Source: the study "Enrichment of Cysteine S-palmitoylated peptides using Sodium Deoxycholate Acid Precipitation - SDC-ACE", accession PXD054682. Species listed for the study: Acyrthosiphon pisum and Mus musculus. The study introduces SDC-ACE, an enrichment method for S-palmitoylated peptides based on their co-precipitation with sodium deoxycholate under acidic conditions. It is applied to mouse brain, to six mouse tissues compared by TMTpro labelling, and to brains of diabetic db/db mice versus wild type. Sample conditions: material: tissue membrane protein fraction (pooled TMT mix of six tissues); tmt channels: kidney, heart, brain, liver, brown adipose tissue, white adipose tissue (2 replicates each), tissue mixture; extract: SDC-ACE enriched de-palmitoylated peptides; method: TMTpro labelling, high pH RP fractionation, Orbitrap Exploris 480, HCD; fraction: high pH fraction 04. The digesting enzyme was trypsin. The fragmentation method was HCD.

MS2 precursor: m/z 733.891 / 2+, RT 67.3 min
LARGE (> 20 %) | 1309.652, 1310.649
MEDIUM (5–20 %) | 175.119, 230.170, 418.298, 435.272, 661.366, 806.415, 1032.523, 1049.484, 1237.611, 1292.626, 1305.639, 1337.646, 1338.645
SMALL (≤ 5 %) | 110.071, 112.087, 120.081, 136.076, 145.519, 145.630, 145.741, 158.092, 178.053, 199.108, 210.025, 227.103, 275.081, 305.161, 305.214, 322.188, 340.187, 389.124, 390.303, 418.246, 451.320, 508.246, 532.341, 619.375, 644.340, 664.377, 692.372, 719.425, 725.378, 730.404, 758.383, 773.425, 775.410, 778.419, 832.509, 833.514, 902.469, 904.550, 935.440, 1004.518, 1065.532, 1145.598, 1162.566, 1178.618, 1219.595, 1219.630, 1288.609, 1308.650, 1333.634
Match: (tmtpro)-LNC(cam)NPELFR, 0.99
Elemental formula: C58[13C]7H104N16[15N]2O18S
Monoisotopic mass: 1465.7672 Da
Backbone bonds with an ion: 7 of 8
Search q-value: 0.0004
Source protein: Protein transport protein Sec24A (Sec24a, Q3U2P1)
Residues: 376-384
Measured neutral mass: 1465.767 Da
Residues whose order the peaks leave open: P5-E6
Peak assignments: 112.087 is imm R-NH3, 120.081 is imm F, 158.092 is y1-NH3, 175.119 is y1, 305.161 is y2-NH3, 305.214 is cleaved tag, 322.188 is y2, 340.187 is int PEL, 389.124 is int NC(cam)N, 390.303 is a1, 418.246 is y3-NH3, 418.298 is b1, 435.272 is y3, 532.341 is b2, 644.340 is y5-NH3, 661.366 is y5, 664.377 is a3, 692.372 is b3, 725.378 is precursor-NH3^2+, 758.383 is y6-NH3, 775.410 is y6, 778.419 is a4, 806.415 is b4, 935.440 is y7, 1049.484 is y8, 1145.598 is b7